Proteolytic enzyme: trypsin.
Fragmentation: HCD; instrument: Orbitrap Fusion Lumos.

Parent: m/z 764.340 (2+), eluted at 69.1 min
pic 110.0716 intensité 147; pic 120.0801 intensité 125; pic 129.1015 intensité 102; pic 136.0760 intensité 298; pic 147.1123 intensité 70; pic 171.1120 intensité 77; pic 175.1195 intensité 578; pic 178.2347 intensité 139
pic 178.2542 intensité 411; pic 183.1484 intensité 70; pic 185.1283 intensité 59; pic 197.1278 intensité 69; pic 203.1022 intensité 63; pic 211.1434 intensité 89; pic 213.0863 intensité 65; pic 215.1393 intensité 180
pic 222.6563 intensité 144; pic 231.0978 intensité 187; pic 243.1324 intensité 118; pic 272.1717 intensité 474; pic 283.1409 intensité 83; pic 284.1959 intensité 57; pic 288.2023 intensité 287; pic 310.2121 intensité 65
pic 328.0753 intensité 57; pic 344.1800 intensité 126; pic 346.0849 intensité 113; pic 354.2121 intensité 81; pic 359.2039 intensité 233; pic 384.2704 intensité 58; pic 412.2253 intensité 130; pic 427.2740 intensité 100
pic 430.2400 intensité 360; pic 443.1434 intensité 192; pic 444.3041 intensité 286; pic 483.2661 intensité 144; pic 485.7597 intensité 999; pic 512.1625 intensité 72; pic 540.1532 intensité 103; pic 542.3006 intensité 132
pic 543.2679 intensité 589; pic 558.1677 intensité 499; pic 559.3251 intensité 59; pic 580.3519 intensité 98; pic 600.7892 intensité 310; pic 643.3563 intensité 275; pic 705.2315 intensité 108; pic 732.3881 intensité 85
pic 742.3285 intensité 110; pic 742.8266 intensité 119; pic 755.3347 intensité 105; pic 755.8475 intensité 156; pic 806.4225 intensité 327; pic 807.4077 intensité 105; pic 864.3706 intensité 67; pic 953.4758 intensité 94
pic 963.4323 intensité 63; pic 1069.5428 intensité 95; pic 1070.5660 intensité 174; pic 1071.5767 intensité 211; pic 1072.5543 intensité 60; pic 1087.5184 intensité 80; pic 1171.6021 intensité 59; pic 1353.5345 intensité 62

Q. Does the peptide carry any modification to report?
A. The answer is yes: cyclisation to pyroglutamate on the N-terminus.

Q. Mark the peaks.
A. y1 +R = 175.1195, y3 +LR = 444.3041, y4 +D = 559.3251, y6++ +YT = 412.2253, y7++ +F = 485.7597, y8++ +D = 543.2679, y9++ +D = 600.7892, b2 +[Gln->pyro-Glu]-QT = 213.0863, b4 +DD = 443.1434, b5 +D = 558.1677, b6 +F = 705.2315, b11 = 1353.5345, y3-NH3 = 427.2740, y4-NH3 = 542.3006, y5-NH3 = 643.3563, y6-NH3 = 806.4225, y7-NH3 = 953.4758, b5-H2O = 540.1532, p-H2O++ = 755.3347, imm. F = 120.0801, imm. Y = 136.0760

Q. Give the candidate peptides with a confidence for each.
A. [Gln->pyro-Glu]-QTDDDFYTDLRR, probable

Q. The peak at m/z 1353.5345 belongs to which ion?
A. m/z 1353.5345 is labelled b11, which refers to the first 11 residues (QTDDDFYTDLR), charge 1+.

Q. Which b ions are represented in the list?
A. b2, b4, b5, b6 and b11.

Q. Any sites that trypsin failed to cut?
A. 1 in total, after R11.